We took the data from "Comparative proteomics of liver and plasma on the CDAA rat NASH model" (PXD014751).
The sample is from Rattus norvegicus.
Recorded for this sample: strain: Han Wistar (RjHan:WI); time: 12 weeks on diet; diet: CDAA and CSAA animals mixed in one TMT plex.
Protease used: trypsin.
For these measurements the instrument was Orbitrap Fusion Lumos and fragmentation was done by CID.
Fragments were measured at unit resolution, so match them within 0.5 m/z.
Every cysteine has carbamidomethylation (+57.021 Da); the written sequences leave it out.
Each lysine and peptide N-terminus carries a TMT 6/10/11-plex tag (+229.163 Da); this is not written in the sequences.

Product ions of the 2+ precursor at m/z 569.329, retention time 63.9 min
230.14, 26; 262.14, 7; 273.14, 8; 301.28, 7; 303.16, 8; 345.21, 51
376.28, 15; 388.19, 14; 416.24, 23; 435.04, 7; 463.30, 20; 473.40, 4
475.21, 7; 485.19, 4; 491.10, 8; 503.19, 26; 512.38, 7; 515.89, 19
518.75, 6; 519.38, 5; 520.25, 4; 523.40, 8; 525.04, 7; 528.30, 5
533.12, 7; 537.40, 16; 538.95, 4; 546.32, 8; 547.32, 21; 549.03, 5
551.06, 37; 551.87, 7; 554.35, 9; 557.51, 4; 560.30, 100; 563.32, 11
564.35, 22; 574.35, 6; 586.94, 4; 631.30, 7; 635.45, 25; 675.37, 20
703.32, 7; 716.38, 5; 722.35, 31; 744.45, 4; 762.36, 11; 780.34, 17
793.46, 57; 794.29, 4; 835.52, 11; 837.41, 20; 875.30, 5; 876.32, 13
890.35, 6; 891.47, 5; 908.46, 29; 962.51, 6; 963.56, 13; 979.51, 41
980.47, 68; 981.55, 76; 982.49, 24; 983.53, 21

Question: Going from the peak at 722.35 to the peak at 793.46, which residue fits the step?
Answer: Observed difference: 71.11. Matching residue: alanine (A). Residue mass: 71.04.

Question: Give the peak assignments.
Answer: b1 (345.21), y1 (376.28), a2 or y6-H2O++ (388.19), b2 (416.24), y2 (463.30), a3 (475.21), b3-H2O (485.19), b3 (503.19), y3-H2O or a4 (546.32), y3-NH3 (547.32), precursor-H2O++ (560.30), y3 (564.35), b4 (574.35), y4 (635.45), b5 (675.37), y5 (722.35), b6-H2O (744.45), b6 (762.36), y6 (793.46), y6 M+1 (794.29)

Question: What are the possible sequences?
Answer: DASATSK, probability 99%

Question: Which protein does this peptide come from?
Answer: Matrin-3 (Matr3, P43244), residues 703 to 709.

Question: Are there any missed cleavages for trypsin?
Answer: There are none.